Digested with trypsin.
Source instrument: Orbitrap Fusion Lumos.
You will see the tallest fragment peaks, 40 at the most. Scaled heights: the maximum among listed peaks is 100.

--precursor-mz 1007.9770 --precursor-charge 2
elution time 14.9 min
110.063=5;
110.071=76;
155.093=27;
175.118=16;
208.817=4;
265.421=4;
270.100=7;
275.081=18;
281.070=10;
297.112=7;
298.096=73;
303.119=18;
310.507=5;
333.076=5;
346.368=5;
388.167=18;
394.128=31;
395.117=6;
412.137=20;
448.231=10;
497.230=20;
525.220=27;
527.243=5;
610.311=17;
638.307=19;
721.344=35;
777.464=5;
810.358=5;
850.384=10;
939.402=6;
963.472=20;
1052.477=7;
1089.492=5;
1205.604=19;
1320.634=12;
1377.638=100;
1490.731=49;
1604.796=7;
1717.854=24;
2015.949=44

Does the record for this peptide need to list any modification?
Yes, report carbamidomethylation on C2 and carbamidomethylation on C12.

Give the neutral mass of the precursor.
2013.939 Da. Working: subtract the proton mass 1.00728 from the m/z, then multiply by 2.

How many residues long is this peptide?
Residue count: 16.

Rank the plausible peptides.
{"HC(cam)NLLGDELLEC(cam)LSWR": "99%"}

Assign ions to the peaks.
{"175.118": "y1", "448.231": "y3", "721.344": "y5", "850.384": "y6", "963.472": "y7", "1205.604": "y9", "1320.634": "y10", "1377.638": "y11", "1490.731": "y12", "1717.854": "y14", "298.096": "b2", "412.137": "b3", "525.220": "b4", "638.307": "b5", "810.358": "b7", "939.402": "b8", "1052.477": "b9", "394.128": "b3-H2O", "395.117": "b3-NH3", "270.100": "a2", "497.230": "a4", "610.311": "a5", "275.081": "int C(cam)N", "388.167": "int C(cam)NL", "110.071": "imm(H)"}